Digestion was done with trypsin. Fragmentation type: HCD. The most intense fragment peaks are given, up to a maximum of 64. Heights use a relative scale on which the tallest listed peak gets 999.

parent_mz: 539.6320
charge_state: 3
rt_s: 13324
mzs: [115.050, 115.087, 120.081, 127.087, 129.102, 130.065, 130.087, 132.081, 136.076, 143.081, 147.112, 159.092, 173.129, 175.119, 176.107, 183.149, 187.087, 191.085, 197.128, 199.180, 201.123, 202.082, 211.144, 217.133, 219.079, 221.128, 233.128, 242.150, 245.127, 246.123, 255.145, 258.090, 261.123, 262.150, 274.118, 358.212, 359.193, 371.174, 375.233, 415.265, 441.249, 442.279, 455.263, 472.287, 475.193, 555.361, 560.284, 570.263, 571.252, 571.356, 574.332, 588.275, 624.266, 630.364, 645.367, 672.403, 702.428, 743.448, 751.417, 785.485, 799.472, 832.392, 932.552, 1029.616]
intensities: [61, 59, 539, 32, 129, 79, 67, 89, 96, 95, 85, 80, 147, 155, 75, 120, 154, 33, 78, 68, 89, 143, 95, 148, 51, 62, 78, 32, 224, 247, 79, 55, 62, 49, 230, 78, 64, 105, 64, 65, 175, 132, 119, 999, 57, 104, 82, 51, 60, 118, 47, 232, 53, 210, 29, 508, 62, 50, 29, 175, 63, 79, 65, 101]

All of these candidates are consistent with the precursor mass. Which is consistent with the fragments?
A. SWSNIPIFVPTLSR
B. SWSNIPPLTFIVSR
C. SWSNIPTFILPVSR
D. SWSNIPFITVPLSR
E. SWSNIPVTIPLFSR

(D)

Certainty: high, 99%
Labelled peaks: 175.119 is y1, 262.150 is y2, 375.233 is y3, 472.287 is y4, 571.356 is y5, 672.403 is y6, 785.485 is y7, 932.552 is y8, 1029.616 is y9, 274.118 is b2, 475.193 is b4, 588.275 is b5, 832.392 is b7, 245.127 is y2-NH3, 455.263 is y4-NH3, 570.263 is b5-H2O, 571.252 is b5-NH3, 246.123 is a2, 560.284 is a5, 173.129 is TV-CO internal, 183.149 is IP-CO internal, 197.128 is VP internal, 201.123 is TV internal, 202.082 is SN internal, 211.144 is IP internal, 358.212 is IPF internal, 120.081 is F immonium, 159.092 is W immonium